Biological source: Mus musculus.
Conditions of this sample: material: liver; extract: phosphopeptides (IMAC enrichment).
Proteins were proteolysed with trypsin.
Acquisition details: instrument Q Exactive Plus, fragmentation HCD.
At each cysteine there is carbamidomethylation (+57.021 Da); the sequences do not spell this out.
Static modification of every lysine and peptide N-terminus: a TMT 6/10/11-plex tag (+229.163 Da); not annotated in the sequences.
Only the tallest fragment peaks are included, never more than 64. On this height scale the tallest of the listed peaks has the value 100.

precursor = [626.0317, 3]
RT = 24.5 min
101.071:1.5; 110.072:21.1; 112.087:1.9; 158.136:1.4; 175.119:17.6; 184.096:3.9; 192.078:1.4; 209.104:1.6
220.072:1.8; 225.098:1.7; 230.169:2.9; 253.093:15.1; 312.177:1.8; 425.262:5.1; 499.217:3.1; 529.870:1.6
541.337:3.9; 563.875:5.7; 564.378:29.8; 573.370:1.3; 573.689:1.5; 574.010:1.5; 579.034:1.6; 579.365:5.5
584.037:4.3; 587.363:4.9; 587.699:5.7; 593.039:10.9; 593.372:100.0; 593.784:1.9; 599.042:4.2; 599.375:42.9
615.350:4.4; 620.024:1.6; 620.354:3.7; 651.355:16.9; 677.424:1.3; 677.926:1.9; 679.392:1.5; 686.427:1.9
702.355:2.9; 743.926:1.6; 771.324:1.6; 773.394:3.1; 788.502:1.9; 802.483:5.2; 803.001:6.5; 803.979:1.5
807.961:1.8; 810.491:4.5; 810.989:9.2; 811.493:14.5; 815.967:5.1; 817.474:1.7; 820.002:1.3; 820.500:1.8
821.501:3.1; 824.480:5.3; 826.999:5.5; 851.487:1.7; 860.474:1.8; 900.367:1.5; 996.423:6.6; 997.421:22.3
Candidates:
* NKKS(ph)PEIHR (95%)
PTMs: phosphorylation on S4
Elemental formula: C71[13C]12H142N20[15N]3O23P
Monoisotopic mass: 1875.0700 Da
Explained intensity: 46%
Bond coverage: 5 of 8
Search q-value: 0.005
From protein: Thyroid hormone receptor-associated protein 3 (Thrap3, Q569Z6)
Protein positions: 666-674
Peak assignments: 175.119 (y1), 312.177 (y2), 425.262 (y3), 651.355 (y5), 529.870 (b3++), 851.487 (b8++), 564.378 (b4-H3PO4++), 677.424 (b6-H3PO4++), 593.372 (prec-H3PO4+++), 620.024 (prec-H2O+++), 620.354 (prec-NH3+++), 110.072 (immonium H), 112.087 (immonium R-NH3), 230.169 (whole tag), 677.926 (b6-H3PO4++ isotope)